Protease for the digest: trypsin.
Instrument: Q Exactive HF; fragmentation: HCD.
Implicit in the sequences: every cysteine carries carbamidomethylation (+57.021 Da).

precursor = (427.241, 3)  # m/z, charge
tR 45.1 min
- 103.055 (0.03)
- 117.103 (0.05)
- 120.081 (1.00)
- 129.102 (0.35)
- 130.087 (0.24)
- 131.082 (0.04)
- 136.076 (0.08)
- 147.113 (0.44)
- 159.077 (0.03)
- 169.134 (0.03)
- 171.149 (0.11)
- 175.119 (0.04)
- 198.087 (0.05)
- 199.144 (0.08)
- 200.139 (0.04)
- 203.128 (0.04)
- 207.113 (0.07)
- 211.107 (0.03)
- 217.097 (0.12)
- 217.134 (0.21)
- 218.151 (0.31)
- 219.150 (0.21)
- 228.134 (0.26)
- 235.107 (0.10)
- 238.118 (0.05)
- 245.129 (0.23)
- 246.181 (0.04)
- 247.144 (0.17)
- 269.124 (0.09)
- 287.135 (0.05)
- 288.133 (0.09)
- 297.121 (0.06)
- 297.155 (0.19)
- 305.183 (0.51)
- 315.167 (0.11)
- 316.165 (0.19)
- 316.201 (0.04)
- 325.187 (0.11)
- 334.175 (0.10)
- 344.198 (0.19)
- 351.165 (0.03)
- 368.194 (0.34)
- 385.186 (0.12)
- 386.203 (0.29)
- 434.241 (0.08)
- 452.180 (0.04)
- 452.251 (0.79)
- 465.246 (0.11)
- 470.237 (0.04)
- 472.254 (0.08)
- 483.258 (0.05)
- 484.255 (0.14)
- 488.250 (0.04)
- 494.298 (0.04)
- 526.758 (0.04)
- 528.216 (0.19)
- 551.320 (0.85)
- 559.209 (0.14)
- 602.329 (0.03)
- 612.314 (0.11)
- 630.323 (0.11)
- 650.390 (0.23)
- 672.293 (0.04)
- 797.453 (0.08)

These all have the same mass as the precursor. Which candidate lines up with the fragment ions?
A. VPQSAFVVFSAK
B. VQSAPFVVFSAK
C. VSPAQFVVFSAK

B, VQSAPFVVFSAK.

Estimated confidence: 99%
Peak annotations: 120.08 [immonium F] | 551.32 [y(5)] | 452.25 [y(4)] | 305.18 [y(3)] | 147.11 [y(1)] | 129.10 [y(1)-H2O] | 368.19 [b(4)-H2O] | 218.15 [y(2)] | 386.20 [b(4)] | 228.13 [b(2)] | 130.09 [y(1)-NH3] | 245.13 [internal-PF] | 650.39 [y(6)] | 219.15 [internal-FV-CO] | 217.13 [internal-PF-CO] | 297.16 [b(3)-H2O] | 316.17 [internal-APF] | 344.20 [internal-PFV] | 247.14 [internal-FV] | 217.10 [internal-FS-H2O] | 465.25 [b(5)-H2O] | 630.32 [b(6)] | 315.17 [b(3)] | 612.31 [b(6)-H2O] | 171.15 [internal-VV-CO] | 334.18 [internal-VFS] | 235.11 [internal-FS] | 269.12 [internal-QSA-H2O] | 199.14 [internal-VV] | 797.45 [y(7)] | 434.24 [y(4)-H2O] | 207.11 [internal-FS-CO] | 287.14 [internal-QSA] | 483.26 [b(5)] | 200.14 [a(2)] | 131.08 [internal-SA-CO] | 211.11 [b(2)-NH3] | 159.08 [internal-SA] | 602.33 [a(6)]